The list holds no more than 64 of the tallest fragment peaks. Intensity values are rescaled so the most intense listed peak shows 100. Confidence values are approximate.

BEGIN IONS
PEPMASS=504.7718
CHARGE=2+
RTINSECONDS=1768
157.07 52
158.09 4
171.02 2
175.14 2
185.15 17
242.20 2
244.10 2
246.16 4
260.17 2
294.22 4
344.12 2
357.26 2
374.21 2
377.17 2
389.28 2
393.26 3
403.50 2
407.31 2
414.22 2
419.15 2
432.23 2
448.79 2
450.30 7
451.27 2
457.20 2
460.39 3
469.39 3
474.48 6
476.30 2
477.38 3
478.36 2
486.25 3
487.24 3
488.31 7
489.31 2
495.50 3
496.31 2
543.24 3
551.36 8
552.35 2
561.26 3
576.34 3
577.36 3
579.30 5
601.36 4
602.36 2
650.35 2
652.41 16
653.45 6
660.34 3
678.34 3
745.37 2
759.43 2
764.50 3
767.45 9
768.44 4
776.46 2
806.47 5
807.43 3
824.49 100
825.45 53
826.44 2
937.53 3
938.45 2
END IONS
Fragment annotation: {"157.07": "a2", "185.15": "b2", "242.20": "b3", "246.16": "y2", "357.26": "b4", "393.26": "y3", "450.30": "y4", "451.27": "y4 13C", "551.36": "y5", "552.35": "y5 13C", "652.41": "y6", "653.45": "y6 13C", "745.37": "b8-H2O", "767.45": "y7", "768.44": "y7 13C", "806.47": "y8-H2O", "824.49": "y8", "825.45": "y8 13C", "937.53": "y9", "938.45": "y9 13C"}
Putative peptide: ALGDTTGFVK
Certainty: 99%
Modifications: none; Intensity explained: 72%; Bond coverage: 8 of 9; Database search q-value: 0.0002; Measured neutral mass: 1007.529 Da; Stretches of unproven order: V9-K10

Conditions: Conditions of this sample: organism: enrichment culture (Acetobacterium wieringae and Comamonas sp.); material: cells; medium: H2/bicarbonate minimal medium; treatment: no isoprene; time: 10 days. The sample was digested using trypsin. Precursors were fragmented using HCD; instrument: Orbitrap Fusion Lumos. Fragment m/z values are accurate only to about 0.5.